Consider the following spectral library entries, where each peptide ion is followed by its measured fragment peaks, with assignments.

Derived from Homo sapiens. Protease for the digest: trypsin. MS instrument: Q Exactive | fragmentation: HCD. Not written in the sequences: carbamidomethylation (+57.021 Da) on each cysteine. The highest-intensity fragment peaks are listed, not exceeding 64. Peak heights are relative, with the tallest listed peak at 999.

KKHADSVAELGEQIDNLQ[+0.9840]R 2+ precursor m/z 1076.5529
	1977.995 (70) <b18>
	1940.919 (98)
	1895.903 (126) <y17>
	1758.846 (363) <y16>
	1687.809 (358) <y15>
	1621.810 (182) <b15>
	1585.786 (43)
	1572.783 (477) <y14>
	1506.786 (48) <b14>
	1485.750 (144) <y13>
	1427.713 (108)
	1426.706 (88)
	1393.704 (44) <b13>
	1386.682 (559) <y12>
	1315.643 (247) <y11>
	1265.646 (79) <b12>
	1186.603 (343) <y10>
	1136.604 (53) <b11>
	1086.291 (38)
	1079.580 (233) <b10>
	1073.518 (473) <y9>
	1067.543 (397) <precursor-H2O++>
	1059.519 (38)
	1019.489 (362)
	1018.990 (39)
	1016.496 (79) <y8>
	1012.502 (337) <y18++>
	1010.484 (41)
	970.963 (79)
	966.497 (180) <b9>
	948.455 (999) <y17++>
	939.451 (106) <y17-H2O++>
	887.454 (129) <y7>
	855.969 (91)
	853.433 (44)
	837.455 (159) <b8>
	823.390 (55)
	766.418 (250) <b7>
	759.397 (84) <y6>
	748.407 (54) <b7-H2O>
	710.308 (50)
	667.351 (76) <b6>
	646.314 (100) <y5>
	638.322 (42)
	580.318 (310) <b5>
	531.287 (477) <y4>
	510.229 (42)
	492.218 (50)
	465.292 (122) <b4>
	394.255 (122) <b3>
	376.244 (121) <b3-H2O>
	324.129 (60) <internal HAD>
	304.161 (41) <y2>
	269.205 (62)
	257.197 (142) <b2>
	231.123 (130)
	211.143 (46)
	209.103 (95) <internal HA>
	183.149 (56)
	175.119 (210) <y1>
	129.102 (99)
	119.670 (126)
	119.614 (192)
	110.071 (67) <immonium H>
Conf.: confident, 98%